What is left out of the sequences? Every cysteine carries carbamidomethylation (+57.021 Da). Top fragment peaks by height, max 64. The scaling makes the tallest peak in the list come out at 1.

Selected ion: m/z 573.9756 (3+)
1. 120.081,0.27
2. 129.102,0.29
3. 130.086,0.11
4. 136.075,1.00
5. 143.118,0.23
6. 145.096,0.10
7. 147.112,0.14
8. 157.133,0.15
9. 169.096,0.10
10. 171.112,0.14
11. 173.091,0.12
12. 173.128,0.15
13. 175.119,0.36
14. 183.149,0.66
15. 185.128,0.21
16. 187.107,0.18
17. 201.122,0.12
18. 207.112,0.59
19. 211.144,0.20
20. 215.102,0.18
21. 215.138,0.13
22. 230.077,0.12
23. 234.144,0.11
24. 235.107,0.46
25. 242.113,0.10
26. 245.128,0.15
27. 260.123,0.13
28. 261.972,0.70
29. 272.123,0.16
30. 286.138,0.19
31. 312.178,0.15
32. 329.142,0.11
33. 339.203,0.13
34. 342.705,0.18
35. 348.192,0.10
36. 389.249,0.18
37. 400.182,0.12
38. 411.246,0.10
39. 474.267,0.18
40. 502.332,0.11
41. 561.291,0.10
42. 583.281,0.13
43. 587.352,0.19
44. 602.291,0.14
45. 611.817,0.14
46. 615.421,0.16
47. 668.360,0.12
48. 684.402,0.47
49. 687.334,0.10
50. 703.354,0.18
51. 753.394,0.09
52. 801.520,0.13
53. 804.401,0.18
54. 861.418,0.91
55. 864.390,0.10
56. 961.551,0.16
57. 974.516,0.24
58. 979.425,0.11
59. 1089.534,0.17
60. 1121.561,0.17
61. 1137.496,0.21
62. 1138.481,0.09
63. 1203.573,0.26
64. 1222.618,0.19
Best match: VDGLLTCCSVLINKK - firm
Calculated mass: 1718.9059 Da
Precursor error: -0.5 ppm
Share of listed intensity explained: 18%
Bonds covered: 11 of 14
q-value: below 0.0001
Observed mass: 1718.905 Da
Assigned peaks:
129.102  y(1)-H2O
130.086  y(1)-NH3
147.112  y(1)
187.107  a(2)
215.102  b(2)
272.123  b(3)
389.249  y(3)
502.332  y(4)
561.291  y(9)++
611.817  y(10)++
615.421  y(5)
668.360  y(11)++
801.520  y(7)
961.551  y(8)
1121.561  y(9)
1222.618  y(10)
Looks chimeric with: YAIAVNDLGTEYVHR/3 at m/z 574.29, with y(1) 175.119, b(2) 235.107, y(2) 312.178, b(3) 348.192, y(3) 411.246, y(5) 703.354, y(6) 804.401, y(7) 861.418, y(9) 1089.534, y(10) 1203.573

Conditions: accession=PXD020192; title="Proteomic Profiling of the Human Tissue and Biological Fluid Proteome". Organism of origin: Homo sapiens. Conditions of this sample: material: frontal cortex; clinical group: normal. The peptides come from proteins digested with trypsin. MS/MS on Q Exactive HF, fragmentation by HCD.